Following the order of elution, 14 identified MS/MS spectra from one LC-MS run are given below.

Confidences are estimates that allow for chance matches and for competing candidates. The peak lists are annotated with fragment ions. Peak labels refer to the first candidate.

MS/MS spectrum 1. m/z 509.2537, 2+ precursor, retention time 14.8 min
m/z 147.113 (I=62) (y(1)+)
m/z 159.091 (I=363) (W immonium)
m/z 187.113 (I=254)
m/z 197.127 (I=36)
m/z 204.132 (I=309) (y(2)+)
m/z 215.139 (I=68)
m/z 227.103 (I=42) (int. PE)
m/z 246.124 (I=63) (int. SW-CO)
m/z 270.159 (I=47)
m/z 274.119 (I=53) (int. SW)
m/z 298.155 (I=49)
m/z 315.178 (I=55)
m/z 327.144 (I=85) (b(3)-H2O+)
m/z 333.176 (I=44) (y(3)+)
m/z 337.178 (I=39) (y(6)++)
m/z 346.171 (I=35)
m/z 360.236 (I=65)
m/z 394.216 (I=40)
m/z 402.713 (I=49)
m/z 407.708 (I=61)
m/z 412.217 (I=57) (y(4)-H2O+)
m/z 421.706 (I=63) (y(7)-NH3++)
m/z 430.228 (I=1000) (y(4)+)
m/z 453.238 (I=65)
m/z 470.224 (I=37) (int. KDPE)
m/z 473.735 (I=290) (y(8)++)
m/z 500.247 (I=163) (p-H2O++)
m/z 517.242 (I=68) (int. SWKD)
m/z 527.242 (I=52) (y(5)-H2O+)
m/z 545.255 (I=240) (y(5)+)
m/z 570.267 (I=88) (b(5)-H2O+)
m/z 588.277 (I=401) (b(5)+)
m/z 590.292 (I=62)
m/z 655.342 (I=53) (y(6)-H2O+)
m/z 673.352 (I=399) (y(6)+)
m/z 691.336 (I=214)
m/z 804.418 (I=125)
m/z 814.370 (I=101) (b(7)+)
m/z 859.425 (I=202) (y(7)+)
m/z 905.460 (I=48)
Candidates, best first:
- ASWKDPEGK - very high
Formula: C45H68N12O15 | Mass error: +0.1 ppm | Matched intensity: 77% | Cleavages seen: 8 of 8

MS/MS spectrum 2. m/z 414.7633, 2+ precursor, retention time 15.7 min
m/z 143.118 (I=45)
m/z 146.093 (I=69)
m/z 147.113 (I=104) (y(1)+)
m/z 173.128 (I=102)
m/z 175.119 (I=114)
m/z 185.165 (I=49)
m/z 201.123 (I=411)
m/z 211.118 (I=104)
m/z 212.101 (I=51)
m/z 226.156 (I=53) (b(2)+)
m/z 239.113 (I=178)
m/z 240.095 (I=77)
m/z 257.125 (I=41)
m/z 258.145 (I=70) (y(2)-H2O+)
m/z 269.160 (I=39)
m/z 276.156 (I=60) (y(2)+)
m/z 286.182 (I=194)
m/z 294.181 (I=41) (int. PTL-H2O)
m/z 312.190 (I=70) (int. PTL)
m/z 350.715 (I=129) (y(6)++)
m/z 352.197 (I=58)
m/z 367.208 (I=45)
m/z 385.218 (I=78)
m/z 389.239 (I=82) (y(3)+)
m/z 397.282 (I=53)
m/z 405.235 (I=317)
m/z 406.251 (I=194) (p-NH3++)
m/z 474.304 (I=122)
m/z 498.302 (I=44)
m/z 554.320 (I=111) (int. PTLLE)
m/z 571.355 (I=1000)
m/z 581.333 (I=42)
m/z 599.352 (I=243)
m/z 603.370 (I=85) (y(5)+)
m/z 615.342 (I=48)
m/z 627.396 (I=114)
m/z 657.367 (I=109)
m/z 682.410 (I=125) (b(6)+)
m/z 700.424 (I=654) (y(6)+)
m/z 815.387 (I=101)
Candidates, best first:
- KPTLLEK - very high
Formula: C38H69N9O11 | Mass error: +0.5 ppm | Matched intensity: 32% | Cleavages seen: 5 of 6

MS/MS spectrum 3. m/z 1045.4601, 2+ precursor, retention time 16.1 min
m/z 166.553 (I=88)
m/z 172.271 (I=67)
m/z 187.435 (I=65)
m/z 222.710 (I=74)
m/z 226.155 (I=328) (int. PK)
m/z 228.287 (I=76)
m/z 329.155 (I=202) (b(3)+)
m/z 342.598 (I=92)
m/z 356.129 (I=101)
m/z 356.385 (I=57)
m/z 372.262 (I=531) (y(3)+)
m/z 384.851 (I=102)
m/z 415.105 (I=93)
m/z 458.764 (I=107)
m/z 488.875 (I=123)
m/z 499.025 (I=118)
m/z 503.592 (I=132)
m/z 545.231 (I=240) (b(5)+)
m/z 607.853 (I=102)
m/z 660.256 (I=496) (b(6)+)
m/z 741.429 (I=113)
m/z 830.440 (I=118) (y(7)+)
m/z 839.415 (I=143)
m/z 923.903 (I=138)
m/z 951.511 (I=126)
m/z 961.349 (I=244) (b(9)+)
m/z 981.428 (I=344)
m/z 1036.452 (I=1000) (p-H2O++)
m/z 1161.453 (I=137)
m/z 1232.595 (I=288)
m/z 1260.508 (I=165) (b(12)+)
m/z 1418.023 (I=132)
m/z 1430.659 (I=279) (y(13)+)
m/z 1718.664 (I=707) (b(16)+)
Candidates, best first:
- RGDTDDGEDEAVAEEEPKK - high
Formula: C83H132N24O39 | Mass error: -1.3 ppm | Matched intensity: 60% | Cleavages seen: 6 of 18

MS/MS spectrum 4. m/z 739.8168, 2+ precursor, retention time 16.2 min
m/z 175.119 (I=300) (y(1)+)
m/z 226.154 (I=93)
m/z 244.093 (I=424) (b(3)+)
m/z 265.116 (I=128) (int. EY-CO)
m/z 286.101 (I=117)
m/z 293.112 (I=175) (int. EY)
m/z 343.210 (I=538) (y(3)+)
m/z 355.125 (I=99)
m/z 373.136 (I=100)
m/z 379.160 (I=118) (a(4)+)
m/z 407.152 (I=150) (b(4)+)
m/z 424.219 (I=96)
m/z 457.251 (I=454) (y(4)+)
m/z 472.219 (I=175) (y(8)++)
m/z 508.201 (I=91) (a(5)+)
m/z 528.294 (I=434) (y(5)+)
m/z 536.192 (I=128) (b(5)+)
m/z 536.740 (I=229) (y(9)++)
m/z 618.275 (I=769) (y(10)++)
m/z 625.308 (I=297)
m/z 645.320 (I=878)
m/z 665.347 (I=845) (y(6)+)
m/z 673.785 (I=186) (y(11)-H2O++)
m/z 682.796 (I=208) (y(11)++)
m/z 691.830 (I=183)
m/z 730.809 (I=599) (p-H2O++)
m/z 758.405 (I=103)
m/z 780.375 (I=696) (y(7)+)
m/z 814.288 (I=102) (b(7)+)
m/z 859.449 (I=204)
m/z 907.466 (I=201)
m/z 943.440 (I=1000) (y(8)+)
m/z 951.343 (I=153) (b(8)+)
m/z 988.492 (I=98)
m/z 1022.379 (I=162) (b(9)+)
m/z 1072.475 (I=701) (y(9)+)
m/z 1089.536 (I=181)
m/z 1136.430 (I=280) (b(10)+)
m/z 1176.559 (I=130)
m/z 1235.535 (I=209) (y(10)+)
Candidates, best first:
- GGEYEYDHANPAR - very high
Formula: C63H87N19O23 | Mass error: -2.1 ppm | Matched intensity: 77% | Cleavages seen: 10 of 12

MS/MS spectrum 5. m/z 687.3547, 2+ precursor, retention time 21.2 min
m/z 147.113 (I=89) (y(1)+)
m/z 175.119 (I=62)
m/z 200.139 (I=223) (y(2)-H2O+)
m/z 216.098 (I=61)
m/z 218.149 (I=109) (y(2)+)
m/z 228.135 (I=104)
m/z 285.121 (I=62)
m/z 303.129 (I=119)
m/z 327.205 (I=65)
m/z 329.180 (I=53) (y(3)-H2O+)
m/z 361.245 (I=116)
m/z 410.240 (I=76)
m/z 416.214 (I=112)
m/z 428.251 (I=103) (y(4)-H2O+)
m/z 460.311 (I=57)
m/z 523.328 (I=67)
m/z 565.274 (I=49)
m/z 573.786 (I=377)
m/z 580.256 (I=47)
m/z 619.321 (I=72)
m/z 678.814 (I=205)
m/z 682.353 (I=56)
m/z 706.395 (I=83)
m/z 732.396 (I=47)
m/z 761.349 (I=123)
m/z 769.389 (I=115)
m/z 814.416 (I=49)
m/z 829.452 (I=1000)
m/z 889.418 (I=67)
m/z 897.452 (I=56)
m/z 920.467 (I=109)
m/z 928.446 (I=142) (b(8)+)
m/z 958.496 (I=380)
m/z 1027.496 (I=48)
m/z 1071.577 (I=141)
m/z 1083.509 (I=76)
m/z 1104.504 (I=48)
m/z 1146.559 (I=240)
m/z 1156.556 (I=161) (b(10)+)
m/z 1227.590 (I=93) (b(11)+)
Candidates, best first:
- RQDDIVSNVEAK - high
Formula: C56H96N18O22 | Mass error: +0.1 ppm | Matched intensity: 19% | Cleavages seen: 3 of 11
Probably co-isolated: SSQIEPISTQQR (2+), giving 175.119: y(1)+, 303.129: b(3)+, 416.214: b(4)+, 732.396: y(6)+, 829.452: y(7)+, 958.496: y(8)+, 1071.577: y(9)+

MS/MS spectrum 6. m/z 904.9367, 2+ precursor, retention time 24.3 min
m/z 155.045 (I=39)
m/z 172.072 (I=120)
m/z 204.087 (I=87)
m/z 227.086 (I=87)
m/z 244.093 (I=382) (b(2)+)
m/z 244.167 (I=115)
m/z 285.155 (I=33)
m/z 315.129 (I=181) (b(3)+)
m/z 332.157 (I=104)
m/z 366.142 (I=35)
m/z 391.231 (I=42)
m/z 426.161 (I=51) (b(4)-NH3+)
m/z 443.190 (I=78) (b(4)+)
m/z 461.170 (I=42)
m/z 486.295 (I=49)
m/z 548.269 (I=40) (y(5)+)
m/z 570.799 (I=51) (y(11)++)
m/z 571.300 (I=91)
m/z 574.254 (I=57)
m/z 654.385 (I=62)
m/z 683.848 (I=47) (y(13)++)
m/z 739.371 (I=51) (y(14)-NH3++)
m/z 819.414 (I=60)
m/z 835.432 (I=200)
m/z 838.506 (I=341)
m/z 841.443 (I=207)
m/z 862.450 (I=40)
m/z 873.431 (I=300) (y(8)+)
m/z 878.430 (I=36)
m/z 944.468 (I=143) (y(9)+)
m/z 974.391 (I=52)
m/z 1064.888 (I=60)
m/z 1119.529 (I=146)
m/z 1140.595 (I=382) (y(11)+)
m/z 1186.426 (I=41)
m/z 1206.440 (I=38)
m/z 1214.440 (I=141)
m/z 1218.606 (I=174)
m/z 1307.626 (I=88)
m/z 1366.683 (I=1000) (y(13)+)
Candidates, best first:
- DQAQPEPVAPVENTGEK - high
Formula: C76H121N21O30 | Mass error: +0.0 ppm | Matched intensity: 51% | Cleavages seen: 7 of 16

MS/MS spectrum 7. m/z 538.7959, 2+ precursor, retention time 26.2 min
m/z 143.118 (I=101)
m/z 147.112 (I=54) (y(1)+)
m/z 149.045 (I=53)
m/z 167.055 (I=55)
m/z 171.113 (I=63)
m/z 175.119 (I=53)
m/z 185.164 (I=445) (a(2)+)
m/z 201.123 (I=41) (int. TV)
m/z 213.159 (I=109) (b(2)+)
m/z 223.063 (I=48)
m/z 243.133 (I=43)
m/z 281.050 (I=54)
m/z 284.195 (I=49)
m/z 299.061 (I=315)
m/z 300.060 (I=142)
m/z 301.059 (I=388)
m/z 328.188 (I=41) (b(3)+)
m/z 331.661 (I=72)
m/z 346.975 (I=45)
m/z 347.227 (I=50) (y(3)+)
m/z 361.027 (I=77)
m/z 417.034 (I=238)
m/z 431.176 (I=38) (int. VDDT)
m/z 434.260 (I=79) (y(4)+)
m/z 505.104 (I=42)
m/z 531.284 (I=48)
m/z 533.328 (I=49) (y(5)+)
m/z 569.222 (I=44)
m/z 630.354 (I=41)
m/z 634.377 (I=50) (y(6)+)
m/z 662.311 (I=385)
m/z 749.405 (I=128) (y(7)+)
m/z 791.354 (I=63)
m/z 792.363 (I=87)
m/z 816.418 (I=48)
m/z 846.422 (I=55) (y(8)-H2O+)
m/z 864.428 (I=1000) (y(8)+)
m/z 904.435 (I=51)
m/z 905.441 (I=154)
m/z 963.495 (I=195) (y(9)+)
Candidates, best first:
- LVDDTVSSIK - very high
Formula: C46H81N11O18 | Mass error: +1.1 ppm | Matched intensity: 46% | Cleavages seen: 8 of 9

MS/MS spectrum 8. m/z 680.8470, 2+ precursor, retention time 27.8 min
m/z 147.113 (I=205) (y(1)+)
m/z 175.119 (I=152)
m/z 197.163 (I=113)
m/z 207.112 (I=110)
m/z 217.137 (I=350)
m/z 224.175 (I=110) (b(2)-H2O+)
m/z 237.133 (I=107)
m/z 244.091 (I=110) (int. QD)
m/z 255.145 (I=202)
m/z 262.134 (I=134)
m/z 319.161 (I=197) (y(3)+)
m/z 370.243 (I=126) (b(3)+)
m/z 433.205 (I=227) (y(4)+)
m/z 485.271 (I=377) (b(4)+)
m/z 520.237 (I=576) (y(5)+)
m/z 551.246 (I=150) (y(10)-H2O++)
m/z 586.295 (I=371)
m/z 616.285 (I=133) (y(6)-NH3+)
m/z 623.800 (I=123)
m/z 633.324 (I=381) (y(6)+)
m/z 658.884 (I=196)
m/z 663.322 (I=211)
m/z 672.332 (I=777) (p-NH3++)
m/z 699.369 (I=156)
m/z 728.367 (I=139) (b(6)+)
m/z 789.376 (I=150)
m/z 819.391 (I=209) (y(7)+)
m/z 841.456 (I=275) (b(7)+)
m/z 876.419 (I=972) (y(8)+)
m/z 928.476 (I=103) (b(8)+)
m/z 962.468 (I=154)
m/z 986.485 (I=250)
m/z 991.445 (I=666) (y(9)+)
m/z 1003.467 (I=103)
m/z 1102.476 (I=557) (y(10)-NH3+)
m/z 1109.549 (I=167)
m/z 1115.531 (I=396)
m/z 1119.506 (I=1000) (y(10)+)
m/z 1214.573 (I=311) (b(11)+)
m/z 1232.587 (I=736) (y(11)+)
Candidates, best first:
- KLQDGWLSNGDK - very high
Formula: C59H93N17O20 | Mass error: +0.9 ppm | Matched intensity: 71% | Cleavages seen: 10 of 11

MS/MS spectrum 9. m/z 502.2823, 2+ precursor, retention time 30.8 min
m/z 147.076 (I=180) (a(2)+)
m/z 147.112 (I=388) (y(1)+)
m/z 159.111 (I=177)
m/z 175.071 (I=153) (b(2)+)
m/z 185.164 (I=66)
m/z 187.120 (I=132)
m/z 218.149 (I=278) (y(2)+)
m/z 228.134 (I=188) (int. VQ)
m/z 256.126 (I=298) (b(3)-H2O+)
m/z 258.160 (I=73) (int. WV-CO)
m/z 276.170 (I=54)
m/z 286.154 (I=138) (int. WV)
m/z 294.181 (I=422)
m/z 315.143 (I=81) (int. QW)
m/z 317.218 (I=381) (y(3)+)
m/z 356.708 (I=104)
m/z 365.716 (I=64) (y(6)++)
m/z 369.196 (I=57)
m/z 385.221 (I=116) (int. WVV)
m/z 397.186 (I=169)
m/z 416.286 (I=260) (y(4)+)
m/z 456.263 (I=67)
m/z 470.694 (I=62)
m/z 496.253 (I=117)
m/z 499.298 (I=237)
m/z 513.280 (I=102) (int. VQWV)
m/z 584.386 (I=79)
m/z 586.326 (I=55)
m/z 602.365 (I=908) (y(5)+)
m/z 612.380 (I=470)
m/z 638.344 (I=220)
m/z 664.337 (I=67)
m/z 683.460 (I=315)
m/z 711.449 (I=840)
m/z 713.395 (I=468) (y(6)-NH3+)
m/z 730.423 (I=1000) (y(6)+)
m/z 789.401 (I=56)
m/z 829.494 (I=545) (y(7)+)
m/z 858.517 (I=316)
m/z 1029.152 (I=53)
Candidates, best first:
- SSVQWVVAK - very high
Formula: C46H74N12O13 | Mass error: +0.2 ppm | Matched intensity: 58% | Cleavages seen: 7 of 8

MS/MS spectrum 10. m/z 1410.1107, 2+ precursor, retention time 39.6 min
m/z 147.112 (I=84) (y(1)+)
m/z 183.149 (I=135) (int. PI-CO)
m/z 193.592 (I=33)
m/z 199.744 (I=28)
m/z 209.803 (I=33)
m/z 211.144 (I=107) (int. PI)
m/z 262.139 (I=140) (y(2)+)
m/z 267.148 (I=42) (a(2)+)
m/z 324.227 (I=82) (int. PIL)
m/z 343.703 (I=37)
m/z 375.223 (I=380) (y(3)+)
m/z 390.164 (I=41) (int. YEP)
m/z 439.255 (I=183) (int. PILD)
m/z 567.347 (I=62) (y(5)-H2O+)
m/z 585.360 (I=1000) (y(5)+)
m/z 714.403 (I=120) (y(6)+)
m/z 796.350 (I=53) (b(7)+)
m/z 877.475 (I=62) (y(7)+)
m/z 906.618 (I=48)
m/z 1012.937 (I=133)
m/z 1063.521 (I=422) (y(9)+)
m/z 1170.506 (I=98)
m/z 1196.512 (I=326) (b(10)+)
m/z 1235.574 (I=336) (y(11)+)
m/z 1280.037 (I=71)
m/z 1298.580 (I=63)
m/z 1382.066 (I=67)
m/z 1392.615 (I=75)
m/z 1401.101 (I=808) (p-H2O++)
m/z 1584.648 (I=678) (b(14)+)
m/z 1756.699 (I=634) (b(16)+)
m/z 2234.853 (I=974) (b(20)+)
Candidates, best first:
- FFGELSDREDTDGDGDGEYEPILDK - high
Formula: C121H175N29O49 | Mass error: -0.9 ppm | Matched intensity: 91% | Cleavages seen: 10 of 24

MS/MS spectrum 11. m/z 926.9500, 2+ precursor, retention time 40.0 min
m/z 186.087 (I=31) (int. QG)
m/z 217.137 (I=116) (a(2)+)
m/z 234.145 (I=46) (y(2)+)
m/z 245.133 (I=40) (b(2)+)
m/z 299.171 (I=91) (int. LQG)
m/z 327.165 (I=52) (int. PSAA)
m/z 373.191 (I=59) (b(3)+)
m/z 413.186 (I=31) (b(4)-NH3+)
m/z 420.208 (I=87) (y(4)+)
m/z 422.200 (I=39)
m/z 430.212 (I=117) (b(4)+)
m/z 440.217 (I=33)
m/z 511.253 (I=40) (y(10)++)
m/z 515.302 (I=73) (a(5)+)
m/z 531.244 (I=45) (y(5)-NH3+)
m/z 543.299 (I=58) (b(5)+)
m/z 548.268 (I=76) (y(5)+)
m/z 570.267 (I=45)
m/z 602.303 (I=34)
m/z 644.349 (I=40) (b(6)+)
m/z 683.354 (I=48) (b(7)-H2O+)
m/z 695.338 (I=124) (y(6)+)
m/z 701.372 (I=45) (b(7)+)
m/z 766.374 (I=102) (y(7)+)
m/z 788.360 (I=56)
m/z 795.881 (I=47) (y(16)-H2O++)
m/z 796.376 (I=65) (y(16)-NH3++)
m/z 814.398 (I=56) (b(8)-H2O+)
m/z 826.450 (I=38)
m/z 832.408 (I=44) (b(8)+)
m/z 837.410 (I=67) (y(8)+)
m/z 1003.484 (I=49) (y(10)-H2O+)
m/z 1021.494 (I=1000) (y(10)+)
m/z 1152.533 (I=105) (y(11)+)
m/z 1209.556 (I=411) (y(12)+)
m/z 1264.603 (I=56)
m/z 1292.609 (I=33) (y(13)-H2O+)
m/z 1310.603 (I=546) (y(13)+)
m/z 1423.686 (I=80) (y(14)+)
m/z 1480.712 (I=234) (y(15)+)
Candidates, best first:
- MLQGLTGMPSAAFQGESK - very high
Formula: C79H129N21O26S2 | Mass error: -0.2 ppm | Matched intensity: 93% | Cleavages seen: 13 of 17

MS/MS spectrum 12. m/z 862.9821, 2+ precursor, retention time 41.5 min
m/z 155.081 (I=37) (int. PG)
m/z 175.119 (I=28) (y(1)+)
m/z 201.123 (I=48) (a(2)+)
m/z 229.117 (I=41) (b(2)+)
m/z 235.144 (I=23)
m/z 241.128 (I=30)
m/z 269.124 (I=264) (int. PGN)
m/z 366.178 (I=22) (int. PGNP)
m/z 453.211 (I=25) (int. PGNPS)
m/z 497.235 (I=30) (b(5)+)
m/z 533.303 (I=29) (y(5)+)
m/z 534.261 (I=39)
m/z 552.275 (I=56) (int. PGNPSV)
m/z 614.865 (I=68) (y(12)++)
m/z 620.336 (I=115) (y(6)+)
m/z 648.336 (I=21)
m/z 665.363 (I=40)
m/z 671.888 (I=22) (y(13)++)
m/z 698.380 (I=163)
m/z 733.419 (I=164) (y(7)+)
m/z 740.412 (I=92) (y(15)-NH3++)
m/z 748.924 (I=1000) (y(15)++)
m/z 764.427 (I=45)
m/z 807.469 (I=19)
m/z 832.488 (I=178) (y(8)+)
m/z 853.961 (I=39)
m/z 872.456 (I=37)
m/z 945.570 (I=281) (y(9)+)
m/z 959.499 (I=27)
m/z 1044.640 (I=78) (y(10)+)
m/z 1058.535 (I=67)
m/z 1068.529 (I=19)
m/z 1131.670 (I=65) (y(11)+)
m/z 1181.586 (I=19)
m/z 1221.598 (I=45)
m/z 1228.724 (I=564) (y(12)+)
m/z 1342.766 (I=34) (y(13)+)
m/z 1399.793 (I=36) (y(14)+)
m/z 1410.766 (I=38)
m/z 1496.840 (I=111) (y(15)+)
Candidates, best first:
- VEPGNPSVLVISSSALR - very high
Formula: C75H129N21O25 | Mass error: +1.6 ppm | Matched intensity: 83% | Cleavages seen: 12 of 16

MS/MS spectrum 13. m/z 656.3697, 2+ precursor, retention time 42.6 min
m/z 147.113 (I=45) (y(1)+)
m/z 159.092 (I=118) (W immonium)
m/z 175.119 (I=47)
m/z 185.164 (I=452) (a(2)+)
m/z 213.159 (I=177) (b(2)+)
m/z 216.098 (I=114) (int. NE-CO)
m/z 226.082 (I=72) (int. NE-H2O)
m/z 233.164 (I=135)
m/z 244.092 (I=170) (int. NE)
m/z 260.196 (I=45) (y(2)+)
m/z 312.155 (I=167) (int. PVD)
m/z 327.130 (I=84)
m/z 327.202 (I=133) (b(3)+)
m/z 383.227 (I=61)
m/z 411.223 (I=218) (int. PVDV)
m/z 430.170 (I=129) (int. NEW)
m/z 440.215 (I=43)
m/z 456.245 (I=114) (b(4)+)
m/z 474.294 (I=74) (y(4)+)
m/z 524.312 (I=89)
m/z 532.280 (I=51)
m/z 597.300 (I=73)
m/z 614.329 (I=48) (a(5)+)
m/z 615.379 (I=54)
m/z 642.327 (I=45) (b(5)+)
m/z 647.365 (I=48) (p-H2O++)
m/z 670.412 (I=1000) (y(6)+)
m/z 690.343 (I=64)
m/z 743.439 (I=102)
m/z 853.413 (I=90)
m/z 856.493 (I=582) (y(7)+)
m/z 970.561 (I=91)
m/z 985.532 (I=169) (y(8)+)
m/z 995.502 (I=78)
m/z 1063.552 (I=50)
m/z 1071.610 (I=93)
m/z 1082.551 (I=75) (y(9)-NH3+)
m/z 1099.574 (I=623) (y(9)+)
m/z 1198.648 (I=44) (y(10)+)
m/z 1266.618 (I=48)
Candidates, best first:
- LVNEWPVDVIK - very high
Formula: C62H98N14O17 | Mass error: +1.1 ppm | Matched intensity: 79% | Cleavages seen: 8 of 10

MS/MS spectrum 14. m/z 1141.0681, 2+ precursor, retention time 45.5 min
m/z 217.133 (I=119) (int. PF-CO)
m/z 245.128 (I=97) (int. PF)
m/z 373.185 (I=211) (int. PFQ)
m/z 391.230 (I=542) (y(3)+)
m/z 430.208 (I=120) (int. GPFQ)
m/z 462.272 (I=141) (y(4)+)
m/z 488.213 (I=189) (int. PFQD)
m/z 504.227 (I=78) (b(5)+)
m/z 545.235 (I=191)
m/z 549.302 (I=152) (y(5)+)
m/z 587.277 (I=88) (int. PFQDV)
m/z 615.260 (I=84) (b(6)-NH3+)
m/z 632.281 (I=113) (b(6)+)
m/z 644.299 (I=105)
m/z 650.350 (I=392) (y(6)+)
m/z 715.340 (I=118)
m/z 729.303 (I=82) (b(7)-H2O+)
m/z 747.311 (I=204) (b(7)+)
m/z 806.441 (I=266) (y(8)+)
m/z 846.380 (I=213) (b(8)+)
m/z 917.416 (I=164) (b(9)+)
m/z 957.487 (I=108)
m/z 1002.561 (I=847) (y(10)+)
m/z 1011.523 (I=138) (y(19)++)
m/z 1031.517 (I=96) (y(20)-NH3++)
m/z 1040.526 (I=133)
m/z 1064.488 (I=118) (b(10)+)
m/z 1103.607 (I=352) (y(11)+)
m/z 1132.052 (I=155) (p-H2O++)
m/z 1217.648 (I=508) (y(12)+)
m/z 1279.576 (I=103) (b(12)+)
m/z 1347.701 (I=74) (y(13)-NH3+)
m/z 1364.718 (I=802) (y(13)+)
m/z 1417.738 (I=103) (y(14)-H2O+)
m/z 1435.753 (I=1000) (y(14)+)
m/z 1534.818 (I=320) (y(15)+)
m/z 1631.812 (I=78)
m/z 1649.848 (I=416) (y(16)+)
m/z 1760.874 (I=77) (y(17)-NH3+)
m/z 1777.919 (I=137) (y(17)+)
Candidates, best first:
- MAGPFQDVAFNTPVGVTSAPFK - very high
Formula: C105H157N25O30S | Mass error: -1.4 ppm | Matched intensity: 92% | Cleavages seen: 14 of 21

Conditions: Species of origin: Arabidopsis thaliana. Conditions of this sample: material: cell suspension culture; extract: GSrhino affinity purification, on-bead digest. The sample was digested using trypsin. The experiment used Q Exactive as its mass spectrometer.